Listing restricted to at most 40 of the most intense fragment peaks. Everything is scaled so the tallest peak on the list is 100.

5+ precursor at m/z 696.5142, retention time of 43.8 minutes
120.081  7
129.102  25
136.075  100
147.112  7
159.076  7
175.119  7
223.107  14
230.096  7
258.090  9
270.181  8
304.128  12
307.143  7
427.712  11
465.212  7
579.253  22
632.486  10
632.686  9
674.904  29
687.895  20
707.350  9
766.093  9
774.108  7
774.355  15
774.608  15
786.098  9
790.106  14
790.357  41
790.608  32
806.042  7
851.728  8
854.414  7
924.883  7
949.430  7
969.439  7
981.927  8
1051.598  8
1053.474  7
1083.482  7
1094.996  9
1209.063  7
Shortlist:
  ASYPC[Carbamidomethyl]M[Oxidation]SLHGGIDQYDRDSIINDFKNGTC[Carbamidomethyl]K (prob. 0.90)
Modified residues: carbamidomethylation on C5, oxidation on M6 and carbamidomethylation on C29 | Formula: C146H224N42O51S3 | Monoisotopic mass: 3477.5388 Da | Precursor mass error: -1.2 ppm | Protein match: Probable ATP-dependent RNA helicase DDX46 (DDX46, Q7L014)
Fragment ions:
Y immonium: 136.075
y1-H2O: 129.102
y5: 579.253
b3-H2O: 304.128
y7^2+: 427.712
y6: 707.350
y18^2+: 1094.996
int. PC[Carbamidomethyl]: 258.090
y22^3+: 851.728
y2: 307.143
y8: 969.439
y1: 147.112
b2: 159.076
F immonium: 120.081
y9: 1083.482
y21^3+: 806.042
y7: 854.414
int. PC[Carbamidomethyl]-CO: 230.096
y4: 465.212

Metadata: Sample: Homo sapiens. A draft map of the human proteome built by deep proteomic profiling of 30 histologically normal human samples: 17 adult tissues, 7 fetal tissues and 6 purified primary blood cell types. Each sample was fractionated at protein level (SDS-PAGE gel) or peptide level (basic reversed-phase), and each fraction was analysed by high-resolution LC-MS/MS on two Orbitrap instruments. The sample: clinical group: histologically normal; time: fetal; material: testis; extract: basic reversed-phase peptide fractionation; method: basic reversed-phase fractionation, LTQ Orbitrap Elite; fraction: 10. The digestion used trypsin. Ion dissociation was performed by HCD.